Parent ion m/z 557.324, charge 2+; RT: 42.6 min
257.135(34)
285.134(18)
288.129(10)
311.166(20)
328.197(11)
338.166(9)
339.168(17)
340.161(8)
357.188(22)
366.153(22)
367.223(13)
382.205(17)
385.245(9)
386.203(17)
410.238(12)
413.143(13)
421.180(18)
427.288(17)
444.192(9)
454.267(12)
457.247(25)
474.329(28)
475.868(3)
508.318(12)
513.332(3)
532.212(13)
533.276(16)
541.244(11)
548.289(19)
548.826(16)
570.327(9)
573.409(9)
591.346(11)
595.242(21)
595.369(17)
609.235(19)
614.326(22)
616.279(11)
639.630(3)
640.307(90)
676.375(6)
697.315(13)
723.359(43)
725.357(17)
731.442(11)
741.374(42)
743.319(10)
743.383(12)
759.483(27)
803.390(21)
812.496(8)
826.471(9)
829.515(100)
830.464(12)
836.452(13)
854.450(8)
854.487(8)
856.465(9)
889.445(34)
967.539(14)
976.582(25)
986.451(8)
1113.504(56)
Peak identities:
474.329 → y(4)
829.515 → y(9)
976.582 → y(10)
285.134 → b(2)
541.244 → b(6)
741.374 → b(8)
854.450 → b(9)
967.539 → b(10)
812.496 → y(9)-NH3
338.166 → b(3)-H2O
723.359 → b(8)-H2O
836.452 → b(9)-H2O
257.135 → a(2)
385.245 → internal-AVTI
427.288 → internal-VTIL
Best match: HFAGGAVTILK - confident, 99%
Calculated mass: 1112.6342 Da; Share of listed intensity explained: 32%; Cleavages seen: 7 of 10; Protein's organism: Flavobacterium johnsoniae; Neutral mass: 1112.633 Da; Order taken from the database: A3-A6

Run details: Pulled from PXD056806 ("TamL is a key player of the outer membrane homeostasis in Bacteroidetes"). The sample is from Flavobacterium johnsoniae. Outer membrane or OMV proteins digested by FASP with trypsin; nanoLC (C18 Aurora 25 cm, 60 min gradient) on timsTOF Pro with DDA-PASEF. Experimental condition: medium: CYE medium. Protein cleavage by trypsin. Spectra from timsTOF Pro.